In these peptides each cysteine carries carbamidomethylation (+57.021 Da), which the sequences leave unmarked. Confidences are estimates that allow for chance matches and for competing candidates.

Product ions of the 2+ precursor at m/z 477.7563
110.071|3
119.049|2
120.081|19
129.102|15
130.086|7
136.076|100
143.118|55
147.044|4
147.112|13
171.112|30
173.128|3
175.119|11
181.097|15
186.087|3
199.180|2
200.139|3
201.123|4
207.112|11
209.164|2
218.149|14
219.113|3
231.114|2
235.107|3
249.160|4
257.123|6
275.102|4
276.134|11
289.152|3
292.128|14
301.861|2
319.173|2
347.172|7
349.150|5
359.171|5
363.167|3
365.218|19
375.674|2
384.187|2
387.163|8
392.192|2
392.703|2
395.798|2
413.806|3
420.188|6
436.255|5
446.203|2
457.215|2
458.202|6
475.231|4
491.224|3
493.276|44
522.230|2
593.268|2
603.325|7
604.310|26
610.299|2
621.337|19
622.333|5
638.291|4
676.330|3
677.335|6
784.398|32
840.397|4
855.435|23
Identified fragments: 147.112 [y(1)], 218.149 [y(2)], 365.218 [y(3)], 436.255 [y(4)], 493.276 [y(5)], 621.337 [y(6)], 784.398 [y(7)], 392.703 [y(7) 2+], 855.435 [y(8)], 171.112 [b(2)], 129.102 [y(1)-H2O], 130.086 [y(1)-NH3], 200.139 [y(2)-H2O], 201.123 [y(2)-NH3], 604.310 [y(6)-NH3], 384.187 [y(7)-NH3 2+], 143.118 [a(2)], 186.087 [internal QG], 207.112 [internal AY-CO], 219.113 [internal AF], 235.107 [internal AY], 257.123 [internal QGA], 276.134 [internal GAF], 292.128 [internal YQ], 347.172 [internal GAFA], 349.150 [internal YQG], 363.167 [internal AYQ], 420.188 [internal AYQG], 120.081 [F immonium], 136.076 [Y immonium]
Candidate: VAYQGAFAK
Conf.: very strong, 99%
Formula: C45H67N11O12
Monoisotopic mass: 953.4971 Da
Error: +1.0 ppm
Intensity explained: 79%
Cleavages seen: 8 of 8
Observed mass: 953.498 Da

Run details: Enzyme: trypsin. Fragment spectra were generated by HCD and measured on Q Exactive.